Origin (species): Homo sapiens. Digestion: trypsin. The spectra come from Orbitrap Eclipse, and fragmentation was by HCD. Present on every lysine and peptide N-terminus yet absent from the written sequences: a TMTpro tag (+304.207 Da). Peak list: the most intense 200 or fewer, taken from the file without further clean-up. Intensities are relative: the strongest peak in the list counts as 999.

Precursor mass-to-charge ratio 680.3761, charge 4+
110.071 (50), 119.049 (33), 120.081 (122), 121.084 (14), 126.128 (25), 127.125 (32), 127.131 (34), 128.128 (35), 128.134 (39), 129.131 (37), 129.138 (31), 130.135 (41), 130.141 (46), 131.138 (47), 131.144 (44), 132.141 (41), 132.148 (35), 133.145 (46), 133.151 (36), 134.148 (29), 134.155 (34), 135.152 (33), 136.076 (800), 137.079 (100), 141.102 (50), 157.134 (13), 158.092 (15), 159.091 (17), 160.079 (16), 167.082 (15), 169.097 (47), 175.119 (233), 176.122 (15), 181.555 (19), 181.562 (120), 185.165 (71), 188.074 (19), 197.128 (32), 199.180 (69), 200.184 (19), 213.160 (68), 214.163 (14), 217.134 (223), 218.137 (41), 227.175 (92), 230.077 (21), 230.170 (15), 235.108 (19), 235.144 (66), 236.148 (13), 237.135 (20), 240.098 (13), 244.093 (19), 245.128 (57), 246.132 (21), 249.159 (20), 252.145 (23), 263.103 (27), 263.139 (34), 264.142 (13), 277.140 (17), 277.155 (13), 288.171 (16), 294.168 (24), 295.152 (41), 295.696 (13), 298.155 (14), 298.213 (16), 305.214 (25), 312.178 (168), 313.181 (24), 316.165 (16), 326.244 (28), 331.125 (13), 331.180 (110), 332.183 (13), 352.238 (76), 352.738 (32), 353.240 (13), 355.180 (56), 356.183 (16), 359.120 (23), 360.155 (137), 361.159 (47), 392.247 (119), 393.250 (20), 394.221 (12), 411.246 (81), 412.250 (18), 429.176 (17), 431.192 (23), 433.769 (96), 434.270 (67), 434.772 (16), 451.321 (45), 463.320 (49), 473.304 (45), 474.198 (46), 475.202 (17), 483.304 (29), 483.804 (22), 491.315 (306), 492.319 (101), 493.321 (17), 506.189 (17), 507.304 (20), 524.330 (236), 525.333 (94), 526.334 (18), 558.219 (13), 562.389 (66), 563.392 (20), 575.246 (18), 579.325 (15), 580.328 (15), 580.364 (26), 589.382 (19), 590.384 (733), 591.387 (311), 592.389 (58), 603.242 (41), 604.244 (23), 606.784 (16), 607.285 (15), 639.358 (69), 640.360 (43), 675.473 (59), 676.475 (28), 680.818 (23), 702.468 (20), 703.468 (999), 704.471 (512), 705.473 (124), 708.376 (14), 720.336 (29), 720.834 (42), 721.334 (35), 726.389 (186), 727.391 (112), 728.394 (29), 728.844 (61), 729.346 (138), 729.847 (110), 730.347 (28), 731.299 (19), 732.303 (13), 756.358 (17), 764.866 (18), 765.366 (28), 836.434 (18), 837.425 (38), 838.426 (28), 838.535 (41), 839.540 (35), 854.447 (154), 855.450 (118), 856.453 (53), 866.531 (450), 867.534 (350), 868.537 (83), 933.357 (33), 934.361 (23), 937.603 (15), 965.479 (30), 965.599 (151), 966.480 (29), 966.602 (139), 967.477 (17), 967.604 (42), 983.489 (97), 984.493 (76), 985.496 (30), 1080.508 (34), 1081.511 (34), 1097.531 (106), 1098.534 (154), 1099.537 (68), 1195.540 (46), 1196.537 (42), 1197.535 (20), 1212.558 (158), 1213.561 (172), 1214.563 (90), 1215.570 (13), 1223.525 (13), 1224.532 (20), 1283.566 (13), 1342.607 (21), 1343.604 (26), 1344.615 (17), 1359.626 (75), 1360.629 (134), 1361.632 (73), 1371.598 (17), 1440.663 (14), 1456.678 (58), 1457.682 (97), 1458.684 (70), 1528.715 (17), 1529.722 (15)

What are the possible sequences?
SVVLYVILAPFDNEQSDLVHR
Assignment confidence: high

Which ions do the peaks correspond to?
| m/z | ion |
|---|---|
| 110.07 | imm. H |
| 120.08 | imm. F |
| 121.08 | imm. F isotope |
| 126.13 | reporter |
| 127.13 | reporter |
| 127.13 | reporter |
| 128.13 | reporter |
| 128.13 | reporter |
| 129.13 | reporter |
| 129.14 | reporter |
| 130.14 | reporter |
| 130.14 | reporter |
| 131.14 | reporter |
| 131.14 | reporter |
| 132.14 | reporter |
| 132.15 | reporter |
| 133.15 | reporter |
| 133.15 | reporter |
| 134.15 | reporter |
| 134.16 | reporter |
| 135.15 | reporter |
| 136.08 | imm. Y |
| 137.08 | imm. Y isotope |
| 141.10 | internal AP-CO |
| 158.09 | y1-NH3 |
| 169.10 | internal AP |
| 175.12 | y1 |
| 176.12 | y1 isotope |
| 185.17 | internal VL-CO |
| 199.18 | internal IL-CO |
| 200.18 | internal IL-CO isotope |
| 213.16 | internal VL |
| 214.16 | internal VL isotope |
| 217.13 | internal PF-CO |
| 218.14 | internal PF-CO isotope |
| 227.18 | internal IL |
| 230.08 | internal DN |
| 235.11 | internal FD-CO |
| 235.14 | internal YV-CO |
| 236.15 | internal YV-CO isotope |
| 237.14 | internal VH |
| 244.09 | internal NE |
| 245.13 | internal PF |
| 246.13 | internal PF isotope |
| 249.16 | internal LY-CO |
| 263.10 | internal FD |
| 263.14 | internal YV |
| 264.14 | internal YV isotope |
| 277.16 | internal LY |
| 294.17 | y2-H2O |
| 295.15 | y2-NH3 |
| 298.21 | internal ILA |
| 305.21 | intact tag |
| 312.18 | y2 |
| 313.18 | y2 isotope |
| 316.17 | internal APF |
| 326.24 | internal VIL |
| 331.13 | internal QSD |
| 359.12 | internal DNE |
| 360.16 | internal PFD |
| 361.16 | internal PFD isotope |
| 392.25 | b1 |
| 393.25 | b1 isotope |
| 394.22 | y3-NH3 |
| 411.25 | y3 |
| 412.25 | y3 isotope |
| 431.19 | internal APFD |
| 463.32 | a2 |
| 473.30 | b2-H2O |
| 474.20 | internal PFDN |
| 475.20 | internal PFDN isotope |
| 491.32 | b2 |
| 492.32 | b2 isotope |
| 493.32 | b2 2nd isotope |
| 506.19 | internal FDNE |
| 507.30 | y4-NH3 |
| 524.33 | y4 |
| 525.33 | y4 isotope |
| 526.33 | y4 2nd isotope |
| 562.39 | a3 |
| 563.39 | a3 isotope |
| 590.38 | b3 |
| 591.39 | b3 isotope |
| 592.39 | b3 2nd isotope |
| 603.24 | internal PFDNE |
| 604.24 | internal PFDNE isotope |
| 606.78 | y10^2 |
| 607.29 | y10^2 isotope |
| 639.36 | y5 |
| 640.36 | y5 isotope |
| 675.47 | a4 |
| 676.48 | a4 isotope |
| 703.47 | b4 |
| 704.47 | b4 isotope |
| 705.47 | b4 2nd isotope |
| 708.38 | y6-H2O |
| 720.34 | y12-NH3^2 |
| 720.83 | y12-NH3^2 isotope |
| 721.33 | y12-NH3^2 2nd isotope |
| 726.39 | y6 |
| 727.39 | y6 isotope |
| 728.39 | y6 2nd isotope |
| 728.84 | y12^2 |
| 731.30 | internal PFDNEQ |
| 732.30 | internal PFDNEQ isotope |
| 836.43 | y7-H2O |
| 837.43 | y7-NH3 |
| 838.43 | y7-NH3 isotope |
| 838.54 | a5 |
| 839.54 | a5 isotope |
| 854.45 | y7 |
| 855.45 | y7 isotope |
| 856.45 | y7 2nd isotope |
| 866.53 | b5 |
| 867.53 | b5 isotope |
| 868.54 | b5 2nd isotope |
| 937.60 | a6 |
| 965.48 | y8-H2O |
| 965.60 | b6 |
| 966.48 | y8-H2O isotope |
| 966.60 | b6 isotope |
| 967.48 | y8-H2O 2nd isotope |
| 967.60 | b6 2nd isotope |
| 983.49 | y8 |
| 984.49 | y8 isotope |
| 985.50 | y8 2nd isotope |
| 1080.51 | y9-NH3 |
| 1081.51 | y9-NH3 isotope |
| 1097.53 | y9 |
| 1195.54 | y10-NH3 |
| 1196.54 | y10-NH3 isotope |
| 1197.54 | y10-NH3 2nd isotope |
| 1212.56 | y10 |
| 1213.56 | y10 isotope |
| 1214.56 | y10 2nd isotope |
| 1215.57 | y10 3rd isotope |
| 1342.61 | y11-NH3 |
| 1343.60 | y11-NH3 isotope |
| 1344.62 | y11-NH3 2nd isotope |
| 1359.63 | y11 |
| 1456.68 | y12 |
| 1457.68 | y12 isotope |
| 1458.68 | y12 2nd isotope |

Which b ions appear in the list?
b1, b2, b3, b4, b5 and b6.

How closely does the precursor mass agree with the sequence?
We calculate m/z 680.3751, so the error is +1.5 ppm.

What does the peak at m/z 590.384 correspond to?
At m/z 590.384: b3, corresponding to the first 3 residues (SVV), charge 1+.

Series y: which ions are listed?
y1, y2, y3, y4, y5, y6, y7, y8, y9, y10, y11 and y12.